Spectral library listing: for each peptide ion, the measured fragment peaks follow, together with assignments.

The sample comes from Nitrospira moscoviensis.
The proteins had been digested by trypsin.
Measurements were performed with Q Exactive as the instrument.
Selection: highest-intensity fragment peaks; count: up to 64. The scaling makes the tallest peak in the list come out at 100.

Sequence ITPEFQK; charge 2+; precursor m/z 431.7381
69.071 4
70.066 34 = imm. P
72.082 11
74.061 7 = imm. T
84.045 2 = imm. E-H2O
84.082 9 = imm. K-NH3
86.097 100 = imm. L/I
98.985 8
101.072 3 = imm. Q
102.056 2 = imm. E
109.066 2
109.102 2
110.072 3
120.081 7 = imm. F
123.081 23
125.107 3
129.103 17 = y1-H2O
130.087 4 = y1-NH3
137.096 5
139.076 5
142.123 29
147.113 9 = y1
152.107 6
155.107 4
165.103 3
168.103 2
169.086 9
169.134 5
175.119 4
181.098 2 = internal TP-H2O
182.118 14
183.102 22
185.166 2
187.145 46 = a2
192.103 6
197.117 8
199.108 9 = internal TP
200.129 58
201.113 5
208.954 2
215.140 18 = b2
216.124 2
218.103 3
227.103 21 = internal PE
228.009 2
229.119 9
233.089 5
240.135 3
257.161 4 = y2-H2O
258.145 8 = y2-NH3
259.108 3
275.172 6 = y2
276.135 7 = internal FQ
324.672 14 = y5++
338.134 2
359.254 2
374.171 9 = internal PEF
387.203 2
391.197 4
422.241 16 = y3
502.231 4 = internal PEFQ
520.240 2
551.283 6 = y4
648.337 16 = y5
How sure: almost certain

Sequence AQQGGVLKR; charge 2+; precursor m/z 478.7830
70.066 12
72.081 10 = imm. V
72.259 6
72.263 3
84.045 9 = imm. Q-NH3
84.081 30 = imm. K-NH3
86.097 30 = imm. L/I
89.071 59
101.071 32 = imm. Q
104.053 7
110.071 7
112.087 3 = imm. R-NH3
120.081 4
129.065 5
129.102 100
130.086 7
147.112 10
155.081 4
158.092 5 = y1-NH3
166.049 10
172.108 5 = a2
175.118 46 = y1
183.076 40 = b2-NH3
185.091 4
186.086 3 = internal QG
186.124 4
200.102 49 = b2
204.134 8
205.097 4
210.024 35
214.118 3 = internal GGV
240.096 6
242.185 5 = internal LK
257.159 6
275.170 7
286.186 4 = y2-NH3
297.154 5
303.213 7 = y2
311.133 3 = b3-NH3
315.208 4 = y6++
328.160 3 = b3
370.231 19
370.724 29 = y7-NH3++
379.235 7 = y7++
414.155 4
416.296 11 = y3
422.669 12
425.745 8
426.242 9
434.260 17
434.753 25 = y8-NH3++
452.750 4
461.265 8
515.364 3 = y4
572.385 11 = y5
587.193 6
629.407 50 = y6
698.226 7
716.238 16
739.444 5
740.439 14 = y7-NH3
757.465 52 = y7
844.323 5
868.481 4
How sure: almost certain

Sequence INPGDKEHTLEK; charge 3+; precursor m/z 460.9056
101.071 11
102.055 8 = imm. E
110.071 9 = imm. H
112.087 9
127.086 16
129.101 100 = y1-H2O
130.085 49 = y1-NH3
131.117 9
136.075 11
141.101 20
147.112 77 = y1
155.080 14
160.042 8
167.055 26
175.118 37
178.052 16
181.060 34
183.111 72
187.106 46
195.075 8
198.086 12
200.138 18 = a2
210.023 29
211.106 35 = b2-NH3
215.138 14
225.041 13
228.132 50 = b2
229.130 8
230.111 26
232.139 13
239.092 10
240.133 14
256.091 8
258.143 45 = y2-H2O
270.107 17 = internal PGD
276.153 32 = y2
326.179 11
359.026 65
360.224 9
375.163 10
379.527 14
385.197 27 = y10+++
389.236 10 = y3
398.202 9 = internal PGDK
401.212 22
415.805 8
417.218 31
429.083 18
430.714 8
444.215 10
490.284 10 = y4
500.253 9 = y8++
504.242 13
509.230 13
528.766 28 = y9++
568.282 16 = y10-H2O++
577.292 77 = y10++
620.330 17
627.338 16 = y5
664.302 9 = internal PGDKEH
738.366 9 = y6-H2O
756.375 12 = y6
999.496 8 = y8
1056.507 16
How sure: almost certain

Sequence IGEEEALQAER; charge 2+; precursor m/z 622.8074
86.096 100 = imm. L/I
87.111 2
92.917 4
102.055 20 = imm. E
104.652 3
129.101 3
130.049 3
138.561 2
143.117 5 = a2
151.785 2
159.075 5 = internal GE-CO
171.112 27 = b2
175.118 27 = y1
187.071 18 = internal GE
201.086 3 = internal EA
209.072 3
213.083 3
231.095 5 = internal EE-CO
241.080 9 = internal EE-H2O
244.092 3
244.164 3
259.090 10 = internal EE
298.103 5 = internal GEE-H2O
300.153 13 = b3
304.161 6 = y2
308.916 2
316.111 8 = internal GEE
370.122 7 = internal EEE-H2O
375.197 17 = y3
384.178 3
387.148 3
388.131 3 = internal EEE
397.199 3
441.157 3
470.396 3
486.229 4 = y4-NH3
495.193 3
503.255 18 = y4
516.188 3
616.339 22 = y5
687.374 31 = y6
798.399 3 = y7-H2O
816.413 29 = y7
945.459 24 = y8
946.448 9
1074.476 5
1075.499 3
1131.520 35 = y10
1133.502 4
How sure: almost certain